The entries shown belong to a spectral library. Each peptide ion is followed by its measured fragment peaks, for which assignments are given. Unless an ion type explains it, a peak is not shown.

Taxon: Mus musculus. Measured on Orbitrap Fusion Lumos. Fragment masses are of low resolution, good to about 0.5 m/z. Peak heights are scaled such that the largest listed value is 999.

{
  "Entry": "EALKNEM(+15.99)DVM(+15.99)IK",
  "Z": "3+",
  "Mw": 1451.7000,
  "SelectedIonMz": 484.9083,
  "msms": [[129.10, 999, "y1-H2O"], [147.13, 266, "y1"], [173.13, 138, "a2"], [242.15, 133, "y2-H2O"], [260.15, 201, "y2"], [343.23, 171, "b6^2"], [407.22, 309, "y3"], [442.21, 242, "b4"], [506.29, 270, "y4"], [538.19, 235, "b5-H2O"], [570.38, 124, "y9^2"], [621.28, 190, "y5"], [947.36, 112, "b8"]]
}
Chance of being right: 0.99

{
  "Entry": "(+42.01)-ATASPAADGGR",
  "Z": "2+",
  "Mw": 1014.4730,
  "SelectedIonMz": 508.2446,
  "msms": [[157.08, 157, "y1-H2O"], [158.10, 178, "y1-NH3"], [175.13, 585, "y1"], [187.17, 978, "a2"], [197.16, 811, "b2-H2O"], [215.19, 522, "b2"], [258.19, 194, "a3"], [268.13, 786, "b3-H2O"], [286.12, 337, "b3"], [289.19, 845, "y3"], [322.28, 397, "y7^2"], [355.09, 251, "b4-H2O"], [386.16, 286, "y4-H2O"], [404.17, 166, "y4"], [475.27, 349, "y5"], [546.21, 281, "y6"], [643.22, 999, "y7"], [644.25, 401, "y7 isotope"], [730.22, 426, "y8"], [801.33, 183, "y9"]]
}
Chance of being right: 0.99

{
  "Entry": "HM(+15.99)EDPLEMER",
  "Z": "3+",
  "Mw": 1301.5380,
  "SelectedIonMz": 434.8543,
  "msms": [[158.08, 207, "y1-NH3"], [175.12, 863, "y1"], [285.14, 229, "b2"], [287.08, 253, "y2-NH3"], [304.14, 233, "y2"], [313.86, 142, "b5^2"], [414.09, 186, "b3"], [418.11, 121, "y3-NH3"], [511.15, 149, "b4-H2O"], [529.09, 975, "b4"], [530.14, 317, "b4 isotope"], [546.20, 317, "y4-H2O"], [564.19, 999, "y4"], [565.14, 231, "y4 isotope"], [626.18, 233, "b5"], [677.25, 130, "y5"]]
}
Chance of being right: 0.99

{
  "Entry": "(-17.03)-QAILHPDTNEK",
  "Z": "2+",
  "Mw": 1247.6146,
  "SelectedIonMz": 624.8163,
  "msms": [[129.09, 231, "y1-H2O"], [147.12, 204, "y1"], [258.15, 218, "y2-H2O"], [268.14, 144, "a3"], [276.15, 114, "y2"], [296.16, 138, "b3"], [390.18, 113, "y3"], [420.82, 141, "y7^2"], [474.20, 104, "y4-NH3"], [491.21, 343, "y4"], [518.25, 460, "a5"], [529.23, 87, "b5-NH3"], [546.25, 404, "b5"], [547.16, 128, "b5 isotope"], [606.15, 126, "y5"], [685.26, 83, "y6-H2O"], [703.22, 999, "y6"], [704.29, 365, "y6 isotope"], [822.33, 108, "y7-H2O"], [840.31, 179, "y7"]]
}
Chance of being right: 0.99

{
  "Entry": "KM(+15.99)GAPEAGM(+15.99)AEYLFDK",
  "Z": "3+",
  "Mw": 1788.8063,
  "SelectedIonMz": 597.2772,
  "msms": [[129.14, 686, "y1-H2O"], [136.08, 999, "imm(Y)"], [147.09, 630, "y1"], [205.08, 224, "y3^2"], [262.13, 846, "y2"], [276.05, 266, "b2"], [351.30, 268, "b7^2"], [404.18, 710, "b4"], [409.23, 874, "y3"], [410.22, 337, "y3 isotope"], [522.26, 417, "y4"], [630.25, 976, "b6"], [631.28, 408, "b6 isotope"], [685.29, 302, "y5"], [694.29, 272, "y12^2"], [758.19, 576, "y14^2 or b8"], [814.27, 336, "y6"], [815.30, 185, "y6 isotope"], [885.43, 423, "y7"], [886.37, 240, "y7 isotope"]]
}
Chance of being right: 0.99

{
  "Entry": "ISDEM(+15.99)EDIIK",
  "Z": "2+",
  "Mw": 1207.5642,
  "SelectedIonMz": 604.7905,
  "msms": [[129.12, 999, "y1-H2O"], [147.09, 951, "y1"], [173.16, 956, "a2"], [201.14, 573, "b2"], [260.13, 518, "y2"], [373.31, 278, "y3"], [488.25, 366, "y4"], [617.18, 340, "y5"], [764.35, 275, "y6"], [836.32, 566, "b7"], [1095.37, 563, "y9"], [1096.43, 294, "y9 isotope"]]
}
Chance of being right: 0.98